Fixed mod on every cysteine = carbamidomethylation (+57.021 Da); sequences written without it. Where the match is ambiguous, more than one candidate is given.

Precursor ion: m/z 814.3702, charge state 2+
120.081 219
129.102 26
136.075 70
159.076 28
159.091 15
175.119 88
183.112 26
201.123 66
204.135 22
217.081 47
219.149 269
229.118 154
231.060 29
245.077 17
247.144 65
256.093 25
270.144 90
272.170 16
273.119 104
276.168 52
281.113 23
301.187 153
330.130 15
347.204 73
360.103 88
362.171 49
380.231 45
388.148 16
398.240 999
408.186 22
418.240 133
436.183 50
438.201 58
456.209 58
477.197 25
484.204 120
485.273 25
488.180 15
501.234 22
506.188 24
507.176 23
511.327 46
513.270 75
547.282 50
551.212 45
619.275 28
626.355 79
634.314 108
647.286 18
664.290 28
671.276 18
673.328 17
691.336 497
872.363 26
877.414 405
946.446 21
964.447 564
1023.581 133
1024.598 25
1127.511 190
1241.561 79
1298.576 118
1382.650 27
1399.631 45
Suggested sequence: LDTGNYSWGSEAATR (prob. 99%)
Modifications: none
Precursor error: -1.0 ppm
Intensity explained: 52%
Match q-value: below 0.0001
Observed mass: 1626.726 Da
Identified fragments: 136.075 imm(Y), 159.076 internal TG, 159.091 imm(W), 175.119 y1, 201.123 a2, 217.081 internal DT, 229.118 b2, 273.119 internal TGN, 276.168 y2, 347.204 y3, 388.148 internal DTGN, 418.240 y4, 436.183 internal TGNY, 484.204 b5-NH3, 501.234 b5, 547.282 y5, 634.314 y6, 664.290 b6, 673.328 y7-H2O, 691.336 y7, 877.414 y8, 946.446 y9-H2O, 964.447 y9, 1127.511 y10, 1241.561 y11, 1298.576 y12, 1399.631 y13
Another precursor seems to contribute: FVDDEPTTGGVIPPGK, charge 2, m/z 814.91; its peaks: 204.135 y2, 247.144 b2, 301.187 y3, 362.171 b3, 398.240 y4, 477.197 b4, 511.327 y5, 1023.581 y11

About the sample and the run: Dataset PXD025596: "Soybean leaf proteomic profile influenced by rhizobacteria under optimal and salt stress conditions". The sample was sourced from Glycine max. The protease used was trypsin. Instrument | Q Exactive HF.